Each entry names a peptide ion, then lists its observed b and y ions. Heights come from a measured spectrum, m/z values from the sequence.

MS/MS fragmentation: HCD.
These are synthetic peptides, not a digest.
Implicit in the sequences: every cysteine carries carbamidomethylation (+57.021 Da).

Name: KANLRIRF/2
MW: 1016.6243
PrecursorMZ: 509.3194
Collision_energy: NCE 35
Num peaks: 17
166.086 56 y1
200.139 20 b2
292.187 2 b5++
314.182 6 b3
322.187 13 y2
348.729 2 b6++
352.732 10 y5++
409.753 23 y6++
426.780 100 b7++
435.271 28 y3
445.272 29 y7++
583.367 16 b5
591.373 2 y4
696.452 9 b6
704.457 3 y5
818.500 6 y6
889.537 4 y7

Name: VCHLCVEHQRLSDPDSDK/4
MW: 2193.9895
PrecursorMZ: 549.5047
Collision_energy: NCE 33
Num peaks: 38
147.113 27 y1
260.106 19 b2
262.140 10 y2
281.129 5 y5++
335.644 2 b5++
349.172 41 y3
385.178 1 b6++
397.165 12 b3
433.209 7 y11+++
440.541 2 b10+++
464.199 5 y4
476.223 1 y12+++
509.246 1 y13+++
510.249 10 b4
516.751 3 y9++
545.589 18 b13+++
561.251 100 y5
562.590 4 y14+++
580.781 12 y10++
582.258 3 b9++
616.282 9 b15+++
645.971 59 y16+++
649.310 34 y11++
660.308 2 b10++
670.280 11 b5
683.635 3 b17+++
699.314 34 y17+++
713.831 12 y12++
716.850 1 b11++
763.366 11 y13++
769.348 17 b6
817.880 10 b13++
843.381 22 y14++
866.406 9 b14++
876.395 2 y8
898.391 4 b7
899.923 15 y15++
923.920 2 b15++

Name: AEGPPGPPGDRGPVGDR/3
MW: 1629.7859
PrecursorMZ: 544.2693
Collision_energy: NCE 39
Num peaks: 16
175.119 39 y1
201.087 11 b2
258.108 6 b3
347.167 3 y3
378.709 9 y7++
513.260 7 y10++
544.760 3 b12++
561.786 15 y11++
590.297 34 y12++
593.286 2 b13++
600.310 8 y6
606.288 3 b7
638.823 100 y13++
687.350 8 y14++
715.860 23 y15++
756.411 3 y7

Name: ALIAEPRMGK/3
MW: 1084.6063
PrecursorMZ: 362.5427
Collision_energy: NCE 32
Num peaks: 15
147.113 14 y1
185.128 34 b2
204.134 3 y2
294.668 22 y5++
298.213 1 b3
335.175 4 y3
359.189 2 y6++
394.708 8 y7++
451.250 3 y8++
491.276 3 y4
588.329 100 y5
595.345 1 b6
717.371 18 y6
788.408 46 y7
901.492 1 y8

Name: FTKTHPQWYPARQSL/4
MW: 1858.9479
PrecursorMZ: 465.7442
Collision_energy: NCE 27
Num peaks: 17
110.071 8 imm H
132.102 79 y1
219.134 15 y2
249.123 15 b2
336.195 40 y6++
420.722 27 b7++
495.253 5 y12+++
503.294 34 y4
513.761 48 b8++
547.948 32 b13+++
574.331 50 y5
576.958 99 b14+++
595.293 65 b9++
615.325 31 b5
671.383 100 y6
742.376 15 y12++
840.436 10 b7